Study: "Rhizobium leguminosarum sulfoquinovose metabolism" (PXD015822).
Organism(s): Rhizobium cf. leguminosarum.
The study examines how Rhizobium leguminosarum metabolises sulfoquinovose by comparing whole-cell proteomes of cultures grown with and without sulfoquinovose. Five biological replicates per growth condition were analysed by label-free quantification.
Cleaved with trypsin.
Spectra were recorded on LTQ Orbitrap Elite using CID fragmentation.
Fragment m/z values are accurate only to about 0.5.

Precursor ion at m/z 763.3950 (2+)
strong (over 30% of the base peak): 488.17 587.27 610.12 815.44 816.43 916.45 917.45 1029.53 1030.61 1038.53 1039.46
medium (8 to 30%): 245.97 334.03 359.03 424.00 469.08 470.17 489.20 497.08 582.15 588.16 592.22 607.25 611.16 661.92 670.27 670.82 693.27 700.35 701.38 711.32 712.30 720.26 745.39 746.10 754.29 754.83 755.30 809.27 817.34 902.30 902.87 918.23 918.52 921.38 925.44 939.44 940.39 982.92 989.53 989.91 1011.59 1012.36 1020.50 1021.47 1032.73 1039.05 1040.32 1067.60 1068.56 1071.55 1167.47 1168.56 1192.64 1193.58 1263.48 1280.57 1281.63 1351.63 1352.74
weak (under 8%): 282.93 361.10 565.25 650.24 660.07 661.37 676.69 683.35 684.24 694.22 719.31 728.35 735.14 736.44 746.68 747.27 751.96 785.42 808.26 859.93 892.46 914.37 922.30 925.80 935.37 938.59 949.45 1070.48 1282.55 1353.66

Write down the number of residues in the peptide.
A total of 13 residues.

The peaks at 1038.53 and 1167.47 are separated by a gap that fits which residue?
The residue matching the gap of 128.94 is glutamate (E), residue mass 129.04.

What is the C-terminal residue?
Arginine, symbol R.

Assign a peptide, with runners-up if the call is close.
GEFYLTDLVEIAR 99%

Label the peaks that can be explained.
y2 245.97; b3 334.03; a4 469.08; y4 488.17; y4 M+1 489.20; b4 497.08; a5 582.15; y5 587.27; y5 M+1 588.16; b5-H2O 592.22; b5 610.12; b5 M+1 611.16; y11-H2O++ 661.37; y11++ 670.27; b6-H2O 693.27; b6-H2O M+1 694.22; y6 700.35; y6 M+1 701.38; b6 711.32; precursor-H2O++ 754.29; b7-H2O 808.26; y7 815.44; y8 916.45; y8 M+1 917.45; b8-H2O 921.38; b8-H2O M+1 922.30; b8 939.44; b9-H2O 1020.50; y9 1029.53; y9 M+1 1030.61; b9 1038.53; b10 1167.47; y10 1192.64; b11 1280.57; b12 1351.63

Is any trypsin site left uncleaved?
It has none.

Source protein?
Bifunctional protein GlmU (glmU, B5ZP51, Rhizobium leguminosarum), residues 197 to 209; number of other genes with the same peptide: 1.

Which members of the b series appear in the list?
b3, b4, b5, b6, b8, b9, b10, b11 and b12.

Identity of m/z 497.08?
That's b4 at m/z 497.08, in other words the first 4 residues (GEFY), charge 1+.